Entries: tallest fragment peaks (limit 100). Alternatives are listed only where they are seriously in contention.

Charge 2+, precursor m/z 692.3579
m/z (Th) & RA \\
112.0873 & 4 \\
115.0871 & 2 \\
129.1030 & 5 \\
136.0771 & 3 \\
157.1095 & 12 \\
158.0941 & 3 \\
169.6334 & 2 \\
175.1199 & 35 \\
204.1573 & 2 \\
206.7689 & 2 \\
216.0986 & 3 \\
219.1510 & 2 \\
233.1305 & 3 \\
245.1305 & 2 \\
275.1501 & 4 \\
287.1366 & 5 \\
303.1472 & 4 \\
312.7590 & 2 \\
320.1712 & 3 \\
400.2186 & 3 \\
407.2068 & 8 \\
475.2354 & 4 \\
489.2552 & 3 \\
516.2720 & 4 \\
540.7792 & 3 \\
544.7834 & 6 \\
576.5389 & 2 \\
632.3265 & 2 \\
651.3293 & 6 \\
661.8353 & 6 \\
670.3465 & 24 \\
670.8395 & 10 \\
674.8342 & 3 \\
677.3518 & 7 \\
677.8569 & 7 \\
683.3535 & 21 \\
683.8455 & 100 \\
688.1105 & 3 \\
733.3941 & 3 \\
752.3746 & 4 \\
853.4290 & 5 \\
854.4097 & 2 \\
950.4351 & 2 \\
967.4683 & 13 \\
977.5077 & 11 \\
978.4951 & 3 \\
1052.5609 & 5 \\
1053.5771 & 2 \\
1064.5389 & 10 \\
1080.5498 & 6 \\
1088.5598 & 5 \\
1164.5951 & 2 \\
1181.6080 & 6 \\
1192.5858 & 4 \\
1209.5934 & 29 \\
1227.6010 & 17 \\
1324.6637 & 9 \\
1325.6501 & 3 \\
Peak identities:
175.1199 → y1
733.3941 → y6
977.5077 → y8
489.2552 → y8²⁺
1064.5389 → y9
1227.6010 → y10
320.1712 → b2
407.2068 → b3
651.3293 → b5
752.3746 → b6
853.4290 → b7
967.4683 → b8
1080.5498 → b9
540.7792 → b9²⁺
1209.5934 → b10
157.1095 → y1-H2O
158.0941 → y1-NH3
287.1366 → y2-NH3
400.2186 → y3-NH3
303.1472 → b2-NH3
950.4351 → b8-NH3
475.2354 → b8-H2O²⁺
1052.5609 → a9
683.3535 → precursor-H2O²⁺
683.8455 → precursor-NH3²⁺
216.0986 → TN internal
245.1305 → PF internal
112.0873 → imm(R-NH3)
136.0771 → imm(Y)
Rank 1: RYSPFTTNIER
Chance of being right: 99%
Modified residues: none
Precursor mass error: +5.0 ppm
Species: Acididesulfobacillus acetoxydans
Precursor neutral mass: 1382.701 Da
Residues whose order the peaks leave open: P4-F5

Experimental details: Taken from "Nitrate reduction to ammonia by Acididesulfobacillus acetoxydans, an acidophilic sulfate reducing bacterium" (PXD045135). Source organism: Acididesulfobacillus acetoxydans. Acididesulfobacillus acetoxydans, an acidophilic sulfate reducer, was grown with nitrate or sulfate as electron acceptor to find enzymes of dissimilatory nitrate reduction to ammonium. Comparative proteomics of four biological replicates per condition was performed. Experimental condition: strain: DSM 29876; material: cells; medium: anoxic basal medium with glycerol and yeast extract; time: mid-exponential phase; treatment: nitrate as electron acceptor (20 mM nitrate). The proteins were cleaved with trypsin. Peptides were fragmented with HCD and the spectra were recorded on Orbitrap Exploris 480.